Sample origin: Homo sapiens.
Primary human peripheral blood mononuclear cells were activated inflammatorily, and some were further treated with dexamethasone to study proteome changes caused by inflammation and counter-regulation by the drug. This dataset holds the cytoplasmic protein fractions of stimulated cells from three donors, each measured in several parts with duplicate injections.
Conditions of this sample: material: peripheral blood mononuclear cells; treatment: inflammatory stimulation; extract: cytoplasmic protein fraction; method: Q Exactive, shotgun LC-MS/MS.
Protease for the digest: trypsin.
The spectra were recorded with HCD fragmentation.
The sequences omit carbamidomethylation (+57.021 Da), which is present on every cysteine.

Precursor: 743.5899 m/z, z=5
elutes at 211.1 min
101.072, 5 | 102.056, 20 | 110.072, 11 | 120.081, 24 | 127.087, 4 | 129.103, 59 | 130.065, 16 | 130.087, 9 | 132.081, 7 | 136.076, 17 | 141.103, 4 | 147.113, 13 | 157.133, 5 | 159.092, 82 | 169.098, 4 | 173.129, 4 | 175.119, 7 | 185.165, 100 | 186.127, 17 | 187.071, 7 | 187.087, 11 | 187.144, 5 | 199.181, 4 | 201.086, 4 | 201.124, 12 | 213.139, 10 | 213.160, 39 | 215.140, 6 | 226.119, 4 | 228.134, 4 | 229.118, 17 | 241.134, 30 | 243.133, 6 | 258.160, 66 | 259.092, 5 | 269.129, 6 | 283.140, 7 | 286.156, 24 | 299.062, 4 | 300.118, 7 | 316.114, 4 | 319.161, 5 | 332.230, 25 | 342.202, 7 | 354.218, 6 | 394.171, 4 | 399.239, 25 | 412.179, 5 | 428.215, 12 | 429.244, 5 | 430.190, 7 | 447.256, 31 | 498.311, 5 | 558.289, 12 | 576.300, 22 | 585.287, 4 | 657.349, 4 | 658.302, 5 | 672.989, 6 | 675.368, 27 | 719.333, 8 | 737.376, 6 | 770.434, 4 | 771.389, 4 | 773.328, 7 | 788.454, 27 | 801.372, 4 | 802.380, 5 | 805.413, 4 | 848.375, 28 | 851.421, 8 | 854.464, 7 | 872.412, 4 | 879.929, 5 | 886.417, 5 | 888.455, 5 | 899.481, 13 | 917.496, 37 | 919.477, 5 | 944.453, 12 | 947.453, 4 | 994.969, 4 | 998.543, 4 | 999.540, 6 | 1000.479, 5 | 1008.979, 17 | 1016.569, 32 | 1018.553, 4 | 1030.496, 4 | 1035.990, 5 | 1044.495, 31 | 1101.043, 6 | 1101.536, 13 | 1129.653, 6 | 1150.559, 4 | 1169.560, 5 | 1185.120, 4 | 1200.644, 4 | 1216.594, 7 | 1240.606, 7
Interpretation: LVWVPSDKSGFEPASLKEEVGEEAIVELVEN(deam)GKK (very likely, 90%)
Explained intensity: 64%
Bonds covered: 13 of 33
Observed mass: 3712.913 Da
Peak assignments:
- 102.056: immonium E
- 120.081: immonium F
- 129.103: y1-H2O
- 130.087: y1-NH3
- 141.103: PA-CO internal
- 147.113: y1
- 159.092: immonium W
- 169.098: PA internal
- 173.129: SL-CO internal
- 185.165: a2
- 187.071: GE internal
- 201.086: EA internal
- 201.124: SL internal
- 213.160: b2
- 215.140: EL-CO internal
- 229.118: EV internal
- 243.133: EL internal
- 258.160: VW-CO internal
- 259.092: EE internal
- 286.156: VW internal
- 300.118: PSD internal
- 316.114: GEE internal
- 332.230: y3
- 342.202: IVE internal
- 399.239: b3
- 428.215: PSDK internal
- 429.244: y4-H2O
- 447.256: y4
- 498.311: b4
- 558.289: y5-H2O
- 576.300: y5
- 675.368: y6
- 770.434: y7-H2O
- 788.454: y7
- 899.481: y8-H2O
- 917.496: y8
- 998.543: y9-H2O
- 999.540: y9-NH3
- 1016.569: y9
- 1129.653: y10
- 1185.120: y22²⁺